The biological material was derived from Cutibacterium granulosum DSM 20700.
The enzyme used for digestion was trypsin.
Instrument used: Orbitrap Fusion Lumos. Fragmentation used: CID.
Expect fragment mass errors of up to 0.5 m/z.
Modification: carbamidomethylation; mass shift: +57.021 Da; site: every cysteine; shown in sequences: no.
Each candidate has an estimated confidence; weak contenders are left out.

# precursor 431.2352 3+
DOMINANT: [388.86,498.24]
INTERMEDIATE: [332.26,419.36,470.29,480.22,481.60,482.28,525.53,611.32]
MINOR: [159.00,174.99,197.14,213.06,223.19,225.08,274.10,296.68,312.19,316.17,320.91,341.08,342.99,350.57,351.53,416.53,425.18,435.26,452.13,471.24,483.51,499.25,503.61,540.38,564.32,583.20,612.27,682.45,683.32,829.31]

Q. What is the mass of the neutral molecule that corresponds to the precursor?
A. 1290.684 Da; that is (m/z − 1.00728) times 3.

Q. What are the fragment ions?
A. [(388.86, "y6^2+"), (498.24, "b4-H2O"), (525.53, "y8^2+"), (332.26, "y5^2+"), (611.32, "b5-H2O"), (481.60, "b8^2+ or y7^2+"), (296.68, "y4^2+"), (499.25, "b4-H2O 13C"), (312.19, "b3-H2O"), (350.57, "b6^2+ or y8^3+"), (225.08, "b2-H2O"), (682.45, "b6-H2O"), (612.27, "b5-H2O 13C"), (683.32, "b6-H2O 13C")]

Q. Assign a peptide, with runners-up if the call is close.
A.
* ELSWLAFNRR - 99%